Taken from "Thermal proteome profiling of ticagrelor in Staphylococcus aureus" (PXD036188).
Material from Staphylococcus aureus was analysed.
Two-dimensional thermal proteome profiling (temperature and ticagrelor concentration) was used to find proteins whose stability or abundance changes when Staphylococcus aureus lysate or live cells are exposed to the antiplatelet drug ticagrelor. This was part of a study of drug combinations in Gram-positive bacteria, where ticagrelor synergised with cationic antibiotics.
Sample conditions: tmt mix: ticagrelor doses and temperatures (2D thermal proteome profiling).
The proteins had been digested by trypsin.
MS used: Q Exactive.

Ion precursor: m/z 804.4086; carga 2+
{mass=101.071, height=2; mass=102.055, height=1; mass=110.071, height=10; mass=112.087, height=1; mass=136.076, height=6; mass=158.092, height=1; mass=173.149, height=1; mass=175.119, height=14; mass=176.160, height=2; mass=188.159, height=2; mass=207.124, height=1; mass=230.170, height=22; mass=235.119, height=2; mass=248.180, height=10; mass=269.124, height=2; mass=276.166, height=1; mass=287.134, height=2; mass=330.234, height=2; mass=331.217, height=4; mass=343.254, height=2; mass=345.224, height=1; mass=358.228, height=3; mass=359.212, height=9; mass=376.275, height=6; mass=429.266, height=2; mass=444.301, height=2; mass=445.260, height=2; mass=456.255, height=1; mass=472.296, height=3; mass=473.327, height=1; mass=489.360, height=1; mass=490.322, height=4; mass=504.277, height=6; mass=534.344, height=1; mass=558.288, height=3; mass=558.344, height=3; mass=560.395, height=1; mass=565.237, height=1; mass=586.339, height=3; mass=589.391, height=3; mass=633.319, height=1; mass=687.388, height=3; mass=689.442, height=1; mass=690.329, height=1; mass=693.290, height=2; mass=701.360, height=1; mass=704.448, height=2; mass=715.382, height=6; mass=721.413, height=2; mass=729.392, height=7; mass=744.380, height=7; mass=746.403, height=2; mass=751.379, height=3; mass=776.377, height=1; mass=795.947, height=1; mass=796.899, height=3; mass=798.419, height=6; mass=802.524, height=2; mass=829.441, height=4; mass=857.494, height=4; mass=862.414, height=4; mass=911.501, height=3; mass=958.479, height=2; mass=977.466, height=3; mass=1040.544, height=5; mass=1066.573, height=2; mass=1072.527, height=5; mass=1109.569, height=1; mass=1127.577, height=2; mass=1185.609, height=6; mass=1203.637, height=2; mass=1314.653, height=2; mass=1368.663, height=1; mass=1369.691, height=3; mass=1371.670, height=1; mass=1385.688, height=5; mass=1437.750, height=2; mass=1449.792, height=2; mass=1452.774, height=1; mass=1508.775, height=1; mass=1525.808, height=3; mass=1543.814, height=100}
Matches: {"(tmt)-EINEM(ox)IESLER": "99%"}
Modifications: a TMT 6/10/11-plex tag on the N-terminus and oxidation on M5 | Formula: C64[13C]4H115N16[15N]O25S | Calculated mass: 1606.8075 Da | Precursor error: -3.0 ppm | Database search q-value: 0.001 | Precursor neutral mass: 1606.803 Da | Order taken from the database: S8-E10
Peak identities:
| m/z | ion |
|---|---|
| 230.170 | cleaved tag |
| 175.119 | y1+ |
| 359.212 | b1+ |
| 504.277 | y4+ |
| 798.419 | b5-CH4SO+ |
| 1185.609 | y10-CH4SO+ |
| 715.382 | b4+ |
| 1072.527 | y9-CH4SO+ |
| 1040.544 | b7-CH4SO+ |
| 331.217 | a1+ |
| 829.441 | y7-CH4SO+ |
| 862.414 | b5+ |
| 911.501 | b6-CH4SO+ |
| 687.388 | a4+ |
| 586.339 | b3+ |
| 472.296 | b2+ |
| 558.344 | a3+ |
| 1127.577 | b8-CH4SO+ |
| 444.301 | a2+ |
| 958.479 | b6-NH3+ |
| 746.403 | y6+ |
| 287.134 | y2-NH3+ |
| 158.092 | y1-NH3+ |
| 102.055 | immonium E |
| 112.087 | immonium R-NH3 |
| 633.319 | y5+ |